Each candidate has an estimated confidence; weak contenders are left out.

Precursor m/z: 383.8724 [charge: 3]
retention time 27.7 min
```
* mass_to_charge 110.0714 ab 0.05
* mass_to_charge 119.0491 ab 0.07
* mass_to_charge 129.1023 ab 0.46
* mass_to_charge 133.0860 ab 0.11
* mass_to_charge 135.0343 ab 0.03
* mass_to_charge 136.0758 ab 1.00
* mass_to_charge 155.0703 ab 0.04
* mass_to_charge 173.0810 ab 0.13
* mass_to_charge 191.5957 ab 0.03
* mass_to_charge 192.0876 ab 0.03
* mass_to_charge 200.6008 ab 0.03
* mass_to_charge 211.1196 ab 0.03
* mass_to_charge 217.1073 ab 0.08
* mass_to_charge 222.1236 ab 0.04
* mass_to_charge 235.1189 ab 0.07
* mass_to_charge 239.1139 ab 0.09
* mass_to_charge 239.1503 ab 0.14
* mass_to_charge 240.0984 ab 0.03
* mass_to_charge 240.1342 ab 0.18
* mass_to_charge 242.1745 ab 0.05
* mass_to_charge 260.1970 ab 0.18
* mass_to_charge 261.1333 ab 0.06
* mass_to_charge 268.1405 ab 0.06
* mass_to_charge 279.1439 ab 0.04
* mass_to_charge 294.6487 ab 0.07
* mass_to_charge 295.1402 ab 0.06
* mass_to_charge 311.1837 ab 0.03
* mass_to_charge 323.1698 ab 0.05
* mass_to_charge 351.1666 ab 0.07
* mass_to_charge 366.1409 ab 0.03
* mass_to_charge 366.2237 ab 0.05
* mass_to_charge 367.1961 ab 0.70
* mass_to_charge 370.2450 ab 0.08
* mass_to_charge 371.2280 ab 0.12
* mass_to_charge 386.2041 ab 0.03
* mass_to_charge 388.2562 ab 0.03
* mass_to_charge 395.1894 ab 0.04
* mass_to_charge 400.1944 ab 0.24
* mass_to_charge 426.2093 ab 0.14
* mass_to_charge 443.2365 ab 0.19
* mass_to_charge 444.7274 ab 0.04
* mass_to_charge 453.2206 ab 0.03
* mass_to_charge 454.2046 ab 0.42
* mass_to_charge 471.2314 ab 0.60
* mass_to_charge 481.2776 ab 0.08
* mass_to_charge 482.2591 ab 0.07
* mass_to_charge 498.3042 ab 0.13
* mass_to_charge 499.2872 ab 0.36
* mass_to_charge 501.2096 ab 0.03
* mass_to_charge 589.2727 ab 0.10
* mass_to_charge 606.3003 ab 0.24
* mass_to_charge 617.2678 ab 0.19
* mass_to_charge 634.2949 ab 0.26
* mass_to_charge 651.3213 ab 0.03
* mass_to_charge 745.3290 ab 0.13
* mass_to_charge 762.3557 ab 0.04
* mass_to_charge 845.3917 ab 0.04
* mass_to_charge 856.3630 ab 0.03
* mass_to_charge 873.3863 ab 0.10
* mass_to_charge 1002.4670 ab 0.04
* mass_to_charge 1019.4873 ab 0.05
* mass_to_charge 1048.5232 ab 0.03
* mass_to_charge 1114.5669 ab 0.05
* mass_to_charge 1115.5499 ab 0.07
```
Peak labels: y2 (260.1970); y3 (388.2562); b3 (400.1944); b3++ (200.6008); b4 (471.2314); b5 (634.2949); b6 (762.3557); y3-H2O (370.2450); y3-NH3 (371.2280); y4-H2O (498.3042); y4-NH3 (499.2872); y6-NH3++ (367.1961); b2-NH3 (268.1405); b3-H2O++ (191.5957); b3-NH3++ (192.0876); b4-H2O (453.2206); b4-NH3 (454.2046); b5-NH3 (617.2678); b6-NH3 (745.3290); b7-NH3 (873.3863); a4 (443.2365); a5 (606.3003); Imm-Y (136.0758)
Peptide: QRDAYQQKL (confidence 0.99)
Formula: C49H80N16O16 | Monoisotopic mass: 1148.5938 Da | Precursor mass error: +1.3 ppm | Bonds covered: 5 of 8 | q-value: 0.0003 | Protein: FK506-binding protein 15 (FKBP15, Q5T1M5) | Location: 830-838 | Organism: Homo sapiens | Measured neutral mass: 1148.595 Da | Order not fixed by the main ion series: Q1-D3, K8-L9

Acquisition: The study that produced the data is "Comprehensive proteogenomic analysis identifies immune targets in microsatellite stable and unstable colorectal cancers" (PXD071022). The analysed material came from Homo sapiens. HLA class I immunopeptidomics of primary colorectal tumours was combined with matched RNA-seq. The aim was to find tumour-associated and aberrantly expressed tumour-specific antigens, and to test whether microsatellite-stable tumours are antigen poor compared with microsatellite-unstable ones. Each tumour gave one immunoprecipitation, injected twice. Peptides analyzed as is, no protease digest. The spectra were recorded on Orbitrap Ascend.